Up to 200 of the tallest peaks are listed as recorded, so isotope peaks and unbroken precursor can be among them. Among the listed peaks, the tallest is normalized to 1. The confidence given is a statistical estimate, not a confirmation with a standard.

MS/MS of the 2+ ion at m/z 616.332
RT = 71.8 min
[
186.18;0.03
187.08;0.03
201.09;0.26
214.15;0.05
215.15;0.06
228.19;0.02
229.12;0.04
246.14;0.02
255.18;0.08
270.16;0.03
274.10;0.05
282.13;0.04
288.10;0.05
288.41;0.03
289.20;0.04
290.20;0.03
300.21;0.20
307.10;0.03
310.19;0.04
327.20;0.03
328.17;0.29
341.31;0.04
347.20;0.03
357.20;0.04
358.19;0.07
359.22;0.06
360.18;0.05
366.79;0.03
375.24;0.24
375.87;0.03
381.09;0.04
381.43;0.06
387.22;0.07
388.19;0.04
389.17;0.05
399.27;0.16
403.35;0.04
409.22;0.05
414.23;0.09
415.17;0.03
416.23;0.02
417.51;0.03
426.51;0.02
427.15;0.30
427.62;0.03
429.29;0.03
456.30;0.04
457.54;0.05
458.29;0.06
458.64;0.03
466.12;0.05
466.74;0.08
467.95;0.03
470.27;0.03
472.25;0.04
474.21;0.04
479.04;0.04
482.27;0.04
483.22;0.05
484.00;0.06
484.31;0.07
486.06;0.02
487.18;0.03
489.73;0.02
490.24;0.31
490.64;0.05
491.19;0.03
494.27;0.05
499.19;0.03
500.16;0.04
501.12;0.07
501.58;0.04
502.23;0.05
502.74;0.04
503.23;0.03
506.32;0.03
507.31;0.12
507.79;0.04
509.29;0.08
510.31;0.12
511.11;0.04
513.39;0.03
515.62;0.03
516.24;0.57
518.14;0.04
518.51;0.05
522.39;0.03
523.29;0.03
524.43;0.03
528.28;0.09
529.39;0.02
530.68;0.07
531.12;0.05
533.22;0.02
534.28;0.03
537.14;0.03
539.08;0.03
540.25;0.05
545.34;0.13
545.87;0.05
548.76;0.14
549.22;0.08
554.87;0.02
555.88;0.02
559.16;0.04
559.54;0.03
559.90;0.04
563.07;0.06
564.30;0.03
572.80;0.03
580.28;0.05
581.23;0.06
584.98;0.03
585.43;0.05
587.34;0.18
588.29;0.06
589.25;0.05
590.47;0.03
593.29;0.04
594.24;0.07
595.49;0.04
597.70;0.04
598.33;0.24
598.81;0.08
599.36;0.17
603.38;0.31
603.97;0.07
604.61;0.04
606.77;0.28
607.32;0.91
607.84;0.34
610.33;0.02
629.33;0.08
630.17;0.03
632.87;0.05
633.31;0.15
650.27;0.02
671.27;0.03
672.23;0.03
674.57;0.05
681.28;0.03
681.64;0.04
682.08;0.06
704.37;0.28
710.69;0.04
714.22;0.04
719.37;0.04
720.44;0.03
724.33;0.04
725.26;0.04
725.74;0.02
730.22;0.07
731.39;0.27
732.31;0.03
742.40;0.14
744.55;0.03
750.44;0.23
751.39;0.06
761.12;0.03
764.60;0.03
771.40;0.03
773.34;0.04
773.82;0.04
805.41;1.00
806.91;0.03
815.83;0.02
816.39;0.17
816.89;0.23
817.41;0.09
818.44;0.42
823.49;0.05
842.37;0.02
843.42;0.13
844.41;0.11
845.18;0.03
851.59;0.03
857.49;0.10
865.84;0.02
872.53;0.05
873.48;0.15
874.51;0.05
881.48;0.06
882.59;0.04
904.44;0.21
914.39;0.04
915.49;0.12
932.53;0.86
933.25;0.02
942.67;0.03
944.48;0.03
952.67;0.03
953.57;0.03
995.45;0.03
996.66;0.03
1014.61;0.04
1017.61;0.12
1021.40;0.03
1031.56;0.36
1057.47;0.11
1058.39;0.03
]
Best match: SLVNSQLDSLR 99%
Molecular formula: C51H90N16O19 | Theoretical neutral mass: 1230.6568 Da | Cleavages seen: 9 of 10 | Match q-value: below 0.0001 | From protein: Glycosyltransferase family 25 protein (AB1Y20_020767, A0AB34JYF0) | Residues: 255-265 | Observed mass: 1230.649 Da | Residues the ladder does not order: S1-L2
What each peak is: b2 = 201.09; b3 = 300.21; y3 = 375.24; b4 = 414.23; b4 13C = 415.17; b5-H2O = 483.22; y4 = 490.24; y9(2+) = 516.24; y5 = 603.38; precursor-H2O(2+) = 607.32; b6 = 629.33; b6 13C = 630.17; y6 = 731.39; y6 13C = 732.31; b7 = 742.40; y7 = 818.44; b8 = 857.49; y8-NH3 = 915.49; y8 = 932.53; b9 = 944.48; y9 = 1031.56; b10 = 1057.47; b10 13C = 1058.39

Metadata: Biological source: Prymnesium parvum. Experimental condition: strain: 12B1; material: lyophilized cell pellet; extract: tryptic peptides (urea/SDS lysate). Protease for the digest: trypsin. The measurements used Orbitrap Fusion as the mass spectrometer and CID for fragmentation. MS2 resolution: low (0.5 m/z tolerance).